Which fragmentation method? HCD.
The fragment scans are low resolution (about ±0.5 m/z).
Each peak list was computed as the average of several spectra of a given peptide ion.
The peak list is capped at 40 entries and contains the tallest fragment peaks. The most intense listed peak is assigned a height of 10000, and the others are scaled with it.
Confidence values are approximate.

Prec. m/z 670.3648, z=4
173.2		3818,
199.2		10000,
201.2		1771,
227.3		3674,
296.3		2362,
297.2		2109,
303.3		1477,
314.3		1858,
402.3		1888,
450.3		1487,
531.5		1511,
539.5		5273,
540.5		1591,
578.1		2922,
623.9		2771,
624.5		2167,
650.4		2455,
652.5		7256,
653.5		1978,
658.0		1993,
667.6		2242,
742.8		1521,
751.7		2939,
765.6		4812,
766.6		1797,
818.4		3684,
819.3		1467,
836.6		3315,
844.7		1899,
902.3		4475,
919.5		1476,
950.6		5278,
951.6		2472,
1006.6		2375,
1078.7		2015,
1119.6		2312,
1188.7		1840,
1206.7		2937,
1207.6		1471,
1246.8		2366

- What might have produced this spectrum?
  IISISGPAHPSDGISPAQNAILHVQR (prob. 0.99)

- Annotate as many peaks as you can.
  199.2 a2, 227.3 b2, 296.3 b3-H2O, 303.3 y2, 314.3 b3, 402.3 y3, 539.5 y4, 540.5 y4 isotope, 623.9 y11++, 650.4 b7-H2O, 652.5 y5, 653.5 y5 isotope, 667.6 y12++, 751.7 y22+++, 765.6 y6, 766.6 y6 isotope, 818.4 y24+++, 836.6 y7, 844.7 y16-H2O++, 902.3 y17++, 950.6 y8, 951.6 y8 isotope, 1078.7 y9, 1188.7 b24++, 1246.8 y11

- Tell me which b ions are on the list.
  b2, b3 and b24.

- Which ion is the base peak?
  The signal at m/z 199.2 corresponds to a2, namely the first 2 residues (II), charge 1+, minus CO.